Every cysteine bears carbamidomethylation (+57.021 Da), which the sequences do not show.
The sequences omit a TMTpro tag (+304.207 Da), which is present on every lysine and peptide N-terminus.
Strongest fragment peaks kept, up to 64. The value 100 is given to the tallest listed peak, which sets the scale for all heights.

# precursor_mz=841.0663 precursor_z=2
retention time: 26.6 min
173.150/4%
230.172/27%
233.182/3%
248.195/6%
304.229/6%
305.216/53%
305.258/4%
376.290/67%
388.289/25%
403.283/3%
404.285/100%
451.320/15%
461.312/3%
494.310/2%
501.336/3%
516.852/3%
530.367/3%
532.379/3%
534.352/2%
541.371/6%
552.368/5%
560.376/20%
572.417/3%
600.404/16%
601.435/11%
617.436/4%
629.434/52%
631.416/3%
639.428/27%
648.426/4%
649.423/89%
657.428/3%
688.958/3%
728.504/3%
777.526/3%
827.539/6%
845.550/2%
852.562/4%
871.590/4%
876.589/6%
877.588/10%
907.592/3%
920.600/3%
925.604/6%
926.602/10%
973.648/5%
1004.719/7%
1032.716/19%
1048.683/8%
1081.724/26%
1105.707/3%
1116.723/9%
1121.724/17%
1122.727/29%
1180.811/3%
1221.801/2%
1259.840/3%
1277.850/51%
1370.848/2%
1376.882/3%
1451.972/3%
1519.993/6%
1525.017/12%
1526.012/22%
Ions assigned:
  451.320 y1+
  552.368 y2+
  649.423 y3+
  1081.724 y4+
  541.371 y4++
  1180.811 y5+
  1277.850 y6+
  639.428 y6++
  404.285 b1+
  501.336 b2+
  600.404 b3+
  1032.716 b4+
  516.852 b4++
  534.352 y2-H2O+
  631.416 y3-H2O+
  1259.840 y6-H2O+
  376.290 a1+
  572.417 a3+
  1004.719 a4+
  530.367 internal KP
  532.379 internal VK
  629.434 internal PVK
  827.539 internal PVKPT
  305.216 tag ion
Leading candidate: VPVKPTK (0.99)
Theoretical neutral mass: 1680.1120 Da; Explained intensity: 65%; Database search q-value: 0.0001; Neutral mass: 1680.118 Da

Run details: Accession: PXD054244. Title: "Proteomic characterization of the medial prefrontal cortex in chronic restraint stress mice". The biological material was derived from Mus musculus. Conditions of this sample: material: medial prefrontal cortex. Enzymatic digestion was performed using trypsin. Measured on Orbitrap Fusion Lumos.